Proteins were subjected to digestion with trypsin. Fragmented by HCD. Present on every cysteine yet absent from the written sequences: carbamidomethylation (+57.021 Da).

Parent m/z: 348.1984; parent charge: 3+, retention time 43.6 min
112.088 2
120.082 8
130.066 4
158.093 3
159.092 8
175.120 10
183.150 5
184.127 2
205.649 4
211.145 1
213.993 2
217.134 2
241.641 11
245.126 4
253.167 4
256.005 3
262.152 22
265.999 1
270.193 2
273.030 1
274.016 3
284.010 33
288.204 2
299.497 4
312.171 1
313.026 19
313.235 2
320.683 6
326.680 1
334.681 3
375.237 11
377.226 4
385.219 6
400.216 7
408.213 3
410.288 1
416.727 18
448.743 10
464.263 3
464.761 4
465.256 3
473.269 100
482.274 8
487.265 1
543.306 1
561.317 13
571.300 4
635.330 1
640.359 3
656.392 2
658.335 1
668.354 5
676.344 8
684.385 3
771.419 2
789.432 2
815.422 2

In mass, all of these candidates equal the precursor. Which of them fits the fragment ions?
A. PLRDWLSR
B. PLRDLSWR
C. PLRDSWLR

A; PLRDWLSR.

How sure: very high, 99%
Assigned peaks: y1 (175.120), y2 (262.152), y3 (375.237), y4 (561.317), y5 (676.344), y6 2+ (416.727), y7 2+ (473.269), b2 (211.145), b3 2+ (184.127), b4 (482.274), b4 2+ (241.641), b5 (668.354), b5 2+ (334.681), y1-NH3 (158.093), y2-NH3 (245.126), y4-H2O (543.306), y5-H2O (658.335), y6-NH3 (815.422), y6-NH3 2+ (408.213), b4-H2O (464.263), a2 (183.150), a5 (640.359), internal-LR (270.193), internal-LRD (385.219), internal-LRDW (571.300), immonium R-NH3 (112.088), immonium W (159.092)